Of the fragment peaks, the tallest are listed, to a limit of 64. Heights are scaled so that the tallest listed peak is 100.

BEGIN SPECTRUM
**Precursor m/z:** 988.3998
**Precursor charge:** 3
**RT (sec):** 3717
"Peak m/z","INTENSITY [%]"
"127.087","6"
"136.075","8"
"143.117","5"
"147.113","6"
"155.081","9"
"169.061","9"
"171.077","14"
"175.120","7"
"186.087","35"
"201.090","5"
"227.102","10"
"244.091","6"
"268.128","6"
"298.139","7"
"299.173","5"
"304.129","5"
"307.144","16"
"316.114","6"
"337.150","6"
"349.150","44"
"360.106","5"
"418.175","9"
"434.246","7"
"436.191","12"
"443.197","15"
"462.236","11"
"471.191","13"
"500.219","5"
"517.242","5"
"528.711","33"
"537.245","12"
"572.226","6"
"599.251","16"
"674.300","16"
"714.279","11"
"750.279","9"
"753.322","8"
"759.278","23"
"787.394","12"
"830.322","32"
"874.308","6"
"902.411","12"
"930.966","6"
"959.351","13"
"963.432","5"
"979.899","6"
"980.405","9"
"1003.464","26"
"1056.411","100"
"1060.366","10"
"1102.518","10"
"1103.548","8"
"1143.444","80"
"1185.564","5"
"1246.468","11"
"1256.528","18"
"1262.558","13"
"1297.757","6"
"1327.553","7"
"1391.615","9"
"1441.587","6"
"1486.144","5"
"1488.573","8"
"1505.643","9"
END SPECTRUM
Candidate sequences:
1. GQYLSVDAEAEDDENALSPEAC[Carbamidomethyl]YEC[Carbamidomethyl]K (confidence 90%)
Mods: carbamidomethylation on C22 and carbamidomethylation on C25
Elemental formula: C122H183N31O51S2
Theoretical neutral mass: 2962.2121 Da
Error: -11.6 ppm
Explained intensity: 62%
Cleavages seen: 15 of 25
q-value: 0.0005
From protein: Fibrillin-2 (Fbn2, Q61555)
Measured neutral mass: 2962.178 Da
Residues the ladder does not order: G1-Q2, S5-E9, A10-N15
Fragment annotation: 136.075 immonium Y, 147.113 y1+, 169.061 b2-NH3+, 186.087 b2+, 227.102 internal PE, 244.091 internal EN, 298.139 internal PEA, 299.173 internal NAL, 307.144 y2+, 316.114 internal DAE, 349.150 b3+, 360.106 internal EDD, 418.175 y3-H2O+, 436.191 y3+, 462.236 b4+, 528.711 y8++, 572.226 y9++, 599.251 y4+, 750.279 internal PEAC[Carbamidomethyl]YE, 759.278 y5+, 830.322 y6+, 959.351 y7+, 963.432 b9+, 1056.411 y8+, 1143.444 y9+, 1256.528 y10+, 1327.553 y11+

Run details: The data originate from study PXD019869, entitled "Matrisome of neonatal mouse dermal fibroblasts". Sample origin: Mus musculus. Conditions of this sample: material: extracellular matrix deposited by neonatal dermal fibroblasts; genotype: wild type; extract: decellularized matrix, urea solubilized, deglycosylated, Lys-C/trypsin digest. Protease: trypsin. Spectra from LTQ Orbitrap Velos.